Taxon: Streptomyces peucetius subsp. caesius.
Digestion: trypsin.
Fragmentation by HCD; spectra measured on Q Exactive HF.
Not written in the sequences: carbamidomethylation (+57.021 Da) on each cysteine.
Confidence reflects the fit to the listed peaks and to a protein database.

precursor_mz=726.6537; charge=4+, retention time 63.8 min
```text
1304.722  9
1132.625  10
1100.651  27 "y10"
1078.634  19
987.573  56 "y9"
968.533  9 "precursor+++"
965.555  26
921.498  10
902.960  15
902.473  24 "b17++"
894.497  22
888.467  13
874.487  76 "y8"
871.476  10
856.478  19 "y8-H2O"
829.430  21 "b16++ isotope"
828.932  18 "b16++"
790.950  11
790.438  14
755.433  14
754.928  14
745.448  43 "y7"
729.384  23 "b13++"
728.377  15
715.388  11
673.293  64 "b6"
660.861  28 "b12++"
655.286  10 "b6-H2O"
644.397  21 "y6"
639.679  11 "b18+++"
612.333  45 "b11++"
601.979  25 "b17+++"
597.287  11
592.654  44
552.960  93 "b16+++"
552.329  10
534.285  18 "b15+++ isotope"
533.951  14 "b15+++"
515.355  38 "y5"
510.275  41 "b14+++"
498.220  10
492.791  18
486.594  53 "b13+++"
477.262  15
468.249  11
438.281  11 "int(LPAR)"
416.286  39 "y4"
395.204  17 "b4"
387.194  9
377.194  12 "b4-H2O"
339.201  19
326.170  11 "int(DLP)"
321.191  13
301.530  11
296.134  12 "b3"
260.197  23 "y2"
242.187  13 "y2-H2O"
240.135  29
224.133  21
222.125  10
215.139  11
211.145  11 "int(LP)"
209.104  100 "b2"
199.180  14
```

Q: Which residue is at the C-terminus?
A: K, lysine.

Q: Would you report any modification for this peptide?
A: Negative.

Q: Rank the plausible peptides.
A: HASVYDLPARLPHAAGFLIETEVGVLK - high, 99%

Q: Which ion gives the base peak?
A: You are looking at b2 at m/z 209.104, which corresponds to the first 2 residues (HA), charge 1+.

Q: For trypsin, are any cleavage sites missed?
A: n = 1; after R10.

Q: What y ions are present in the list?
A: y2, y4, y5, y6, y7, y8, y9 and y10.